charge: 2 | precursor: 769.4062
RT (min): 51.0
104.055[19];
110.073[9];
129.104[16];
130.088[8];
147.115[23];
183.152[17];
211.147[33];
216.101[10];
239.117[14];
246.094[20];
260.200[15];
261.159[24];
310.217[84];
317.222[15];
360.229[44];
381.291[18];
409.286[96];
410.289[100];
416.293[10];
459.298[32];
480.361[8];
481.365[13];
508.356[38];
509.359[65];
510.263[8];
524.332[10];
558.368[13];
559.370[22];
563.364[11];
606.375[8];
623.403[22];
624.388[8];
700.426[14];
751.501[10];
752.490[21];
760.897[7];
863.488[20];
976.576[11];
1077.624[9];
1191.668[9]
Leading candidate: MNTNTLYHFVGIK
ID confidence: 99%
Mods: none
Elemental formula: C70H108N18O19S
Error: +14.3 ppm
Matched intensity: 23%
Source protein: UDP-N-acetylmuramate--L-alanine ligase (murC, A0AAW8RB66)
Protein positions: 1-13
Taxon: Carnobacterium divergens
Neutral mass: 1536.798 Da
Interpreted peaks:
104.055[19] [imm. M];
110.073[9] [imm. H];
129.104[16] [y1-H2O];
130.088[8] [y1-NH3];
147.115[23] [y1];
183.152[17] [?];
211.147[33] [?];
216.101[10] [?];
239.117[14] [?];
246.094[20] [b2];
260.200[15] [y2];
261.159[24] [?];
310.217[84] [?];
317.222[15] [y3];
360.229[44] [?];
381.291[18] [?];
409.286[96] [?];
410.289[100] [?];
416.293[10] [y4];
459.298[32] [?];
480.361[8] [?];
481.365[13] [?];
508.356[38] [?];
509.359[65] [?];
510.263[8] [?];
524.332[10] [?];
558.368[13] [?];
559.370[22] [?];
563.364[11] [y5];
606.375[8] [?];
623.403[22] [?];
624.388[8] [?];
700.426[14] [y6];
751.501[10] [?];
752.490[21] [?];
760.897[7] [p-NH3^2];
863.488[20] [y7];
976.576[11] [y8];
1077.624[9] [y9];
1191.668[9] [y10]

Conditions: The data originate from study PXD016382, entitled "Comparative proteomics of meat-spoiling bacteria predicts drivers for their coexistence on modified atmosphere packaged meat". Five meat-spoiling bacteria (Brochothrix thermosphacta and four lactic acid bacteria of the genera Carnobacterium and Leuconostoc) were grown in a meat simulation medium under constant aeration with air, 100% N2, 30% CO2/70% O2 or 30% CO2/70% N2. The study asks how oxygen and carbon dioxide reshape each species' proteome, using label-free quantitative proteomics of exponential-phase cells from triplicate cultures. Sample details: material: bacterial cells; medium: meat simulation medium; time: exponential growth phase. Peptides were produced with trypsin as the protease. Acquisition details: instrument Q Exactive HF-X, fragmentation HCD.